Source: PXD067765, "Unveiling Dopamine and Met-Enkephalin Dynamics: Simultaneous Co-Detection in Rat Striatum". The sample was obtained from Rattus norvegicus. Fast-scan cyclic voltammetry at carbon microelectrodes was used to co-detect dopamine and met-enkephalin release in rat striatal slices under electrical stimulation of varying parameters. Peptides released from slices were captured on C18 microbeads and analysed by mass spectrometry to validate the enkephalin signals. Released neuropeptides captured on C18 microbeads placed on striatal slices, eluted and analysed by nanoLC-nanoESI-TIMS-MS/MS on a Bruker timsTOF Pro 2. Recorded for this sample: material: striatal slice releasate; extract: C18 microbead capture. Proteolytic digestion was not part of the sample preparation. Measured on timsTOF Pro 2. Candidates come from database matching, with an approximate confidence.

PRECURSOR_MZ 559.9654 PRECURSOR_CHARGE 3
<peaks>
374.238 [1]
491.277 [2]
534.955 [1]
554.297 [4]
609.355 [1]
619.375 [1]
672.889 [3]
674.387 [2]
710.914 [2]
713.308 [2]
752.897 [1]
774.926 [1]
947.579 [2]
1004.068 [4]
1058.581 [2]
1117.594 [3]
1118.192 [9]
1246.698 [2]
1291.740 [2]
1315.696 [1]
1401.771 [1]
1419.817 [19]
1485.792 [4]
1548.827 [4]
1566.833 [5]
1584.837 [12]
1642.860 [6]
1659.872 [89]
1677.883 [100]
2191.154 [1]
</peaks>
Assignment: EEGASKEVTKKTSKVG (very likely, 90%)
Modifications: none
Calculated mass: 1676.8945 Da
Precursor error: -12.0 ppm
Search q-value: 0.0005
Source protein: Alpha-internexin (Ina, P23565)
Residues: 457-472
Order not shown by the fragments: G3-A4, S5-E7, V8-T9, T12-G16
Ions assigned:
374.238,y7(2+)
491.277,y5
554.297,precursor-NH3(3+)
619.375,y6
672.889,y13-H2O(2+)
713.308,b7-H2O
774.926,y15(2+)
947.579,y9
1058.581,y10-H2O
1291.740,y12
1401.771,y14-H2O
1419.817,y14
1485.792,b14-H2O
1548.827,y15
1584.837,b15-H2O
1677.883,precursor